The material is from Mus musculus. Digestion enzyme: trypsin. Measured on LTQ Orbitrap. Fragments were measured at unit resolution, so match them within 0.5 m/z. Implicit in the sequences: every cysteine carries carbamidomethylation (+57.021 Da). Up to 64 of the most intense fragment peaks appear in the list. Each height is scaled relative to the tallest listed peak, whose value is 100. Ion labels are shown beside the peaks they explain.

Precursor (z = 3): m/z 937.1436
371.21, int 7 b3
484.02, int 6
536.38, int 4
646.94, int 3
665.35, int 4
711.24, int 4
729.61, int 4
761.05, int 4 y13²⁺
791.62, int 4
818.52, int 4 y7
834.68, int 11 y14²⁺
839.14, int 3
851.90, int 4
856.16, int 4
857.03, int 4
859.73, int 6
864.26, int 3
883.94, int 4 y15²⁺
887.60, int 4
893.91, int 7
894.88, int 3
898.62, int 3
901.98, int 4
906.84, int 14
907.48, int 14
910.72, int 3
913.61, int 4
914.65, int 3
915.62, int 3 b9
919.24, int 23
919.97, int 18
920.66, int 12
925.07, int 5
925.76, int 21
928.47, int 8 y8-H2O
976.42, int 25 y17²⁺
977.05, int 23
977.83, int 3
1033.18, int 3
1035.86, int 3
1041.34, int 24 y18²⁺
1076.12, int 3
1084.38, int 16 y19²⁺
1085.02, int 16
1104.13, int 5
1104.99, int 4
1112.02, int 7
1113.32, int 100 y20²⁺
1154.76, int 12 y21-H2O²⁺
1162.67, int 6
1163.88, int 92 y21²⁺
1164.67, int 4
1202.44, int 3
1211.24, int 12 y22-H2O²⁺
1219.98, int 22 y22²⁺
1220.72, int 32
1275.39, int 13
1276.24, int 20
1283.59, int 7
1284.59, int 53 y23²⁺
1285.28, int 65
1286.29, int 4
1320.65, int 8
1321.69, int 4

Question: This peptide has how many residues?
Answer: The peptide has 25 residues.

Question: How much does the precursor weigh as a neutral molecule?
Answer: Mass (neutral) 2808.409 Da, computed as (m/z − 1.00728) × 3.

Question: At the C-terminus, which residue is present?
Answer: That is lysine (K).

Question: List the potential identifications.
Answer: LQELTGSEGQVFMENVTQLLQSSHK[+6.0201], secure, 99%

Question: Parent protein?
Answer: Anamorsin (Ciapin1, Q8WTY4), residues 32 to 56.

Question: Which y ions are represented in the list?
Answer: y7, y13, y14, y15, y17, y18, y19, y20, y21, y22 and y23.

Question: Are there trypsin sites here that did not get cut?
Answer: No, none.

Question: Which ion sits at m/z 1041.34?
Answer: mz=1041.34; ion=y18²⁺; description=the last 18 residues (EGQVFMENVTQLLQSSHK), charge 2+